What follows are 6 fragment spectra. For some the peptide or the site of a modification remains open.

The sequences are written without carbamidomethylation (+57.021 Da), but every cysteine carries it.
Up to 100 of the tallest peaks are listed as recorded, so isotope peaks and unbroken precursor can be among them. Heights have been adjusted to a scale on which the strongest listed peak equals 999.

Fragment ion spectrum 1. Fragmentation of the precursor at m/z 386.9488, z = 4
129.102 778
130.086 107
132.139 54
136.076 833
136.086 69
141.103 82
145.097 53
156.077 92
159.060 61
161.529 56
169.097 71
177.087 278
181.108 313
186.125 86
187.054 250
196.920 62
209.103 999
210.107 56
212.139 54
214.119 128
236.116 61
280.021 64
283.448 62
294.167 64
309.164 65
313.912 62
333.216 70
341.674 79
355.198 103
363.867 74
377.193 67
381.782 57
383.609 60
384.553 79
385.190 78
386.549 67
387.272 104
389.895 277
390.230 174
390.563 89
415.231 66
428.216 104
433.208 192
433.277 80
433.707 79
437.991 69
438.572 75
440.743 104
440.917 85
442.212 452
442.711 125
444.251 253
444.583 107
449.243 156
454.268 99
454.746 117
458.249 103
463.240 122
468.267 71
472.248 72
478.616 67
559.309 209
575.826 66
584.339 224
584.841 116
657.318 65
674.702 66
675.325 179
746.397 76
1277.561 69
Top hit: none found

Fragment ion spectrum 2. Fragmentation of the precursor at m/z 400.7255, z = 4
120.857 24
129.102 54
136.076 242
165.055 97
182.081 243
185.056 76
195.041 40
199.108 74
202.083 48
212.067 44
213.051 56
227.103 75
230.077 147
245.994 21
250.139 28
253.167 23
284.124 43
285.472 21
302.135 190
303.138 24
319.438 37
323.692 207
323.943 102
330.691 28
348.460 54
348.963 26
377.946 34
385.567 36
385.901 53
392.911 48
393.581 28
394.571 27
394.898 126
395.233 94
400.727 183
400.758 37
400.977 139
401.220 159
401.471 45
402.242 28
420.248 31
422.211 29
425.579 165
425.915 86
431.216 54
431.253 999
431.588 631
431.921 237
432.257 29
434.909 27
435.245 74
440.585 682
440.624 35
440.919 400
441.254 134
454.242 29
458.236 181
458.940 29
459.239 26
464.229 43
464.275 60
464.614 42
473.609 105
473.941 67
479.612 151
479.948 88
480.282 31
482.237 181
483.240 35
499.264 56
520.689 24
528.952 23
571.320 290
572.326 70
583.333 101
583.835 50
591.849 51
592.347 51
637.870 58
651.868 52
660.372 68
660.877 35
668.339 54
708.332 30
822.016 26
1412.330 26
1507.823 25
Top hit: DRARKALRSQHVY
Estimated confidence: 70%
Peaks accounted for: y1 182.081, b4 499.264, b4++ 250.139, b10++ 591.849, b10+++ 394.898, b11++ 660.372, b11+++ 440.585, b12+++ 473.609, b10-NH3++ 583.333, b11-NH3++ 651.868, precursor++++ 400.727, imm(Y) 136.076, b10+++ isotope 395.233, precursor++++ isotope 400.977, b11+++ isotope 440.919, b11+++ 2nd isotope 441.254, b12+++ isotope 473.941, b10-NH3++ isotope 583.835, b10++ isotope 592.347, b11++ isotope 660.877

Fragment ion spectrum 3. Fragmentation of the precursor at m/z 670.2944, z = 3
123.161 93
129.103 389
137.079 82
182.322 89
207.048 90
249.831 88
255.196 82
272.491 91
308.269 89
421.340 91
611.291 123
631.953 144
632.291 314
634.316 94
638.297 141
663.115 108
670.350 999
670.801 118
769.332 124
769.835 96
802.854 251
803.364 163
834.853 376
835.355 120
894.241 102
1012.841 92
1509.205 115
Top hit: unassigned

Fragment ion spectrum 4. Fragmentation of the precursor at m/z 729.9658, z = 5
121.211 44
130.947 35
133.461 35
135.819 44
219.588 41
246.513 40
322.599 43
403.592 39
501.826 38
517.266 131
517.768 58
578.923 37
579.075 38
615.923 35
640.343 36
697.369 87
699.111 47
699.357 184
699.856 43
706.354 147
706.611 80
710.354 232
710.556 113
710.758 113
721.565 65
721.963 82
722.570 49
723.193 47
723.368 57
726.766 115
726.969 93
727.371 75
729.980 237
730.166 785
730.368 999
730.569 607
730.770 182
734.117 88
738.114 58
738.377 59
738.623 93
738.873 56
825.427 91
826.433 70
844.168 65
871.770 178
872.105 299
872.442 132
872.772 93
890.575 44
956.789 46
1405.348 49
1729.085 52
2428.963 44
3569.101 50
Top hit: none found

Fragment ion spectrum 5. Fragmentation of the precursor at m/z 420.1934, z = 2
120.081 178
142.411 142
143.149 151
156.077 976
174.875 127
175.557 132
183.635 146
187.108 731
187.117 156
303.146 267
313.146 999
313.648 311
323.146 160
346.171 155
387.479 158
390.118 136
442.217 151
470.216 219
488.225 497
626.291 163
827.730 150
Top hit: DVHGQFH
Estimated confidence: 90%
Peaks accounted for: y1 156.077, y2 303.146, y4 488.225, y5++ 313.146, y4-H2O 470.216, a2 187.108, internal HGQ 323.146, imm(F) 120.081, y5++ isotope 313.648

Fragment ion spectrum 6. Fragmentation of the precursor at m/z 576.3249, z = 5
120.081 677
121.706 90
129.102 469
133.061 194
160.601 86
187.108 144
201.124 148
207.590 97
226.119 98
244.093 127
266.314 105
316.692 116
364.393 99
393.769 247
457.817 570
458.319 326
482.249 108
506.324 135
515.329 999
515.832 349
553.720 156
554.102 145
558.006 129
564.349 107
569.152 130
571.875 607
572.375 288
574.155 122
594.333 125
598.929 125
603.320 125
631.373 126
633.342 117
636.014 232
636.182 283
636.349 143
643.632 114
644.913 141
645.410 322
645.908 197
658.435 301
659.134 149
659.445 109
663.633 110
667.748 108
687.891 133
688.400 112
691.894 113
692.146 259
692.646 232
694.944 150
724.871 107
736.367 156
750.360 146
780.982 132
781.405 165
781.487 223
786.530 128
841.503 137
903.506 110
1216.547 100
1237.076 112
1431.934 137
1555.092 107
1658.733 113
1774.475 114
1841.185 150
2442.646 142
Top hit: DQTEK(+114.04)AFQKQATVFLNKKGGLKRK
Estimated confidence: 35%
Next best: DQTEKAFQK(+114.04)QATVFLNKKGGLKRK [25%]
Same sequence; the site is what is uncertain.
Peaks accounted for, taking the likeliest candidate: y6 658.435, y7 786.530, y7++ 393.769, y8++ 457.817, y11++ 644.913, b2 244.093, y1-H2O 129.102, y9-NH3++ 506.324, imm(F) 120.081, y8++ isotope 458.319, y6 isotope 659.445

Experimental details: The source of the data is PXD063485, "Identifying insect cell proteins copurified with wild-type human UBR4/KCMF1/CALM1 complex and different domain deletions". The sample was sourced from Trichoplusia ni. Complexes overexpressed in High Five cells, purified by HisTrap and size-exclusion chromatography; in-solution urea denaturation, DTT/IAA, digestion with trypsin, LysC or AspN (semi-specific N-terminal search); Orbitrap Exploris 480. Conditions of this sample: strain: High Five cells; material: purified recombinant human UBR4/KCMF1/CALM1 complex with copurified insect proteins; extract: HisTrap affinity and size-exclusion purification. Digested with Asp-N. Instrument used: Orbitrap Exploris 480. Fragmentation used: HCD.